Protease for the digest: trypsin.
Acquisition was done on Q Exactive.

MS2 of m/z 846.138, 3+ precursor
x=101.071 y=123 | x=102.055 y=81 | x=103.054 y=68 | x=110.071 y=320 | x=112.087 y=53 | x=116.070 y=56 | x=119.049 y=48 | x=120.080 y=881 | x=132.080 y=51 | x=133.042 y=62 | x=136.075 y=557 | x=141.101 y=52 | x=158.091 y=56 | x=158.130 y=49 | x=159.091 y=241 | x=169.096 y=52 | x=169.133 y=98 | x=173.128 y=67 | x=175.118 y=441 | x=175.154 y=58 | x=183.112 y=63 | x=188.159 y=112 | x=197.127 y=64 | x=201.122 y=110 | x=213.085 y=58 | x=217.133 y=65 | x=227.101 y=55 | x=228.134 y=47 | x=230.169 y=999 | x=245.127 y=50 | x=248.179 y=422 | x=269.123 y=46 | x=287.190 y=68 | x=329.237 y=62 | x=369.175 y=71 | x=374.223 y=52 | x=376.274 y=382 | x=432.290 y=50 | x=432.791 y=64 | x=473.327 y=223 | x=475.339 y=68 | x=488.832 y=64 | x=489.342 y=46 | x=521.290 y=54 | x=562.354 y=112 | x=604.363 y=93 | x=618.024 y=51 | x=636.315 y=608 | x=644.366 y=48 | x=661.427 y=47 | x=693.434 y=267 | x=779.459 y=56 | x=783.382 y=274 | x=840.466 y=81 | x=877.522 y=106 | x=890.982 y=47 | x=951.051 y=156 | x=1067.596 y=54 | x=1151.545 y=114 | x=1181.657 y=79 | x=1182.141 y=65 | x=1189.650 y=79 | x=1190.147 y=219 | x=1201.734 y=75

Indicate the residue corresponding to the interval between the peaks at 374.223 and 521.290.
The spacing of 147.067 matches phenylalanine (F), whose residue mass is 147.068.

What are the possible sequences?
(tmt)-GSFDFPVGDAISK(tmt)ILQVER
Match confidence: highly likely

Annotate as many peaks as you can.
y1 at 175.118, y5 at 644.366, y8 at 1201.734, y10++ at 693.434, y12++ at 779.459, y14++ at 877.522, y15++ at 951.051, b1 at 287.190, b2 at 374.223, b3 at 521.290, b4 at 636.315, b5 at 783.382, b9 at 1151.545, b16++ at 1067.596, b18++ at 1181.657, y1-NH3 at 158.091, p-NH3+++ at 840.466, int PVGD at 369.175, imm. Q at 101.071, imm. E at 102.055, imm. R-NH3 at 112.087, imm. F at 120.080, cleaved tag at 230.169

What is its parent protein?
Complement C4 (C4, P01030), residues 915 to 933 (shared; other genes: 1).